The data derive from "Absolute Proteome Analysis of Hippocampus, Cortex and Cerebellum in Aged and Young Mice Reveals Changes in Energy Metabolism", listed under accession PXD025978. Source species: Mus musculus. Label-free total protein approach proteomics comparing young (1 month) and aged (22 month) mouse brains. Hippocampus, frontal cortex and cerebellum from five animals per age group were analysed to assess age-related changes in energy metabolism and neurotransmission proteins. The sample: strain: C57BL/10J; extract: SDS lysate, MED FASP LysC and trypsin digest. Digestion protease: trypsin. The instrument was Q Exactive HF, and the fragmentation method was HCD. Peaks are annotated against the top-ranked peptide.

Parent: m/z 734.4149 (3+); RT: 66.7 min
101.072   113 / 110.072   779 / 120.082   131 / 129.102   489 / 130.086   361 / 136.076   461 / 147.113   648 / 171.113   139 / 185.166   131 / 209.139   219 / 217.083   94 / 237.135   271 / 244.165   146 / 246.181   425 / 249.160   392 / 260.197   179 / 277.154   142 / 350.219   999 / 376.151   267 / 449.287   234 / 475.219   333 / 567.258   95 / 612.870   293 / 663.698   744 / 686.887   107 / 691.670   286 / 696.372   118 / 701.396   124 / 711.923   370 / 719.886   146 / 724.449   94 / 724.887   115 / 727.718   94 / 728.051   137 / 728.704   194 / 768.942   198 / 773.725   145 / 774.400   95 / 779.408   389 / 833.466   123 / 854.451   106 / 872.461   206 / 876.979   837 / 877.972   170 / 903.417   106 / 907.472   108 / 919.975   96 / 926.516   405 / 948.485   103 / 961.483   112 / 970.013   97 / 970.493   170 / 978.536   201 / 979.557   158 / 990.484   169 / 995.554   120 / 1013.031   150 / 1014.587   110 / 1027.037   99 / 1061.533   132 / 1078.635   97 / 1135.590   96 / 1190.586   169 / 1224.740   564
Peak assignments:
| m/z | ion |
|---|---|
| 147.11 | y1 |
| 246.18 | y2 |
| 1014.59 | y9 |
| 1224.74 | y11 |
| 612.87 | y11^2 |
| 711.92 | y13^2 |
| 768.94 | y14^2 |
| 833.47 | y15^2 |
| 876.98 | y16^2 |
| 926.52 | y17^2 |
| 663.70 | y18^3 |
| 701.40 | y19^3 |
| 350.22 | b3 |
| 449.29 | b4 |
| 779.41 | b7 |
| 978.54 | b18^2 |
| 129.10 | y1-H2O |
| 130.09 | y1-NH3 |
| 970.01 | b18-NH3^2 |
| 185.17 | a2 |
| 209.14 | internal HV-CO |
| 217.08 | internal SE |
| 237.14 | internal HV |
| 110.07 | immonium H |
Best hit: VLHVSENPTPLTVRVSPEVK [90%]
Formula: C98H165N27O30; Calculated monoisotopic mass: 2200.2216 Da; Error: +0.6 ppm; Protein match: Leucine-rich repeat-containing protein 47 (Lrrc47, Q505F5); Order not shown by the fragments: P8-T9, P10-L11, T12-E18